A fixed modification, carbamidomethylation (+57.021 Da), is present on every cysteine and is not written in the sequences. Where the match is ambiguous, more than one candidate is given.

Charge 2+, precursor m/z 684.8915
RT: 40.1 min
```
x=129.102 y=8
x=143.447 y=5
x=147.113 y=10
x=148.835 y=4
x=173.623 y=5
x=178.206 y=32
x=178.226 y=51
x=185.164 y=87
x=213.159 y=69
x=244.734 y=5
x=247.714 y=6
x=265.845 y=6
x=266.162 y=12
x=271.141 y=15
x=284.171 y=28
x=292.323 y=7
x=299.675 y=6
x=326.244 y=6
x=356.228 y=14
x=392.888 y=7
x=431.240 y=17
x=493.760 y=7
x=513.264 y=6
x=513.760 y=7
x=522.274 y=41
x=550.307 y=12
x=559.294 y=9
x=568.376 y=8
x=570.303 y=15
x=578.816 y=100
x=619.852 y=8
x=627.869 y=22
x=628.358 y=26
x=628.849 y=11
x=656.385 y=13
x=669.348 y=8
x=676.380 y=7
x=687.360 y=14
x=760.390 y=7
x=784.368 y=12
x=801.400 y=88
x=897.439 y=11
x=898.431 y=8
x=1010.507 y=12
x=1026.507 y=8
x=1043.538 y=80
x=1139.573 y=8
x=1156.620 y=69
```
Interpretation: LVIK(gg)NQQFHK
Confidence in the match: almost certain, 99%
Chemical formula: C62H101N19O16
Calculated monoisotopic mass: 1367.7674 Da
Intensity explained: 70%
From protein: Non-POU domain-containing octamer-binding protein (NONO, Q15233)
Position in protein: 240-249
Protein's organism: Homo sapiens
Measured neutral mass: 1367.768 Da
Order not shown by the fragments: L1-V2
Ions assigned: 578.816 [y8^2] | 801.400 [y6] | 185.164 [a2] | 1043.538 [y7] | 1156.620 [y8] | 213.159 [b2] | 522.274 [y7^2] | 284.171 [y2] | 431.240 [y3] | 570.303 [y8-17^2] | 687.360 [y5] | 356.228 [IK(gg) internal] | 784.368 [y6-17] | 266.162 [y2-18] | 147.113 [y1] | 559.294 [y4] | 568.376 [b4] | 1026.507 [y7-17] | 129.102 [y1-18] | 513.760 [y7-17^2] | 676.380 [p-17^2] | 326.244 [b3]

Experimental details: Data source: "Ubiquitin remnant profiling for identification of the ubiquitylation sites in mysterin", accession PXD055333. Origin (species): Homo sapiens. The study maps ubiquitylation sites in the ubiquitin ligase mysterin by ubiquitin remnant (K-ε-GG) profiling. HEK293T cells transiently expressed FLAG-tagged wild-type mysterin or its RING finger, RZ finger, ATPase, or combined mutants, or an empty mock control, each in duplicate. Experimental condition: strain: HEK293T; material: cells; genotype: mysterin wild type overexpression; extract: K-ε-GG ubiquitin remnant peptide enrichment. The proteins had been digested by trypsin. Precursors were fragmented using HCD; instrument: Orbitrap Fusion Lumos.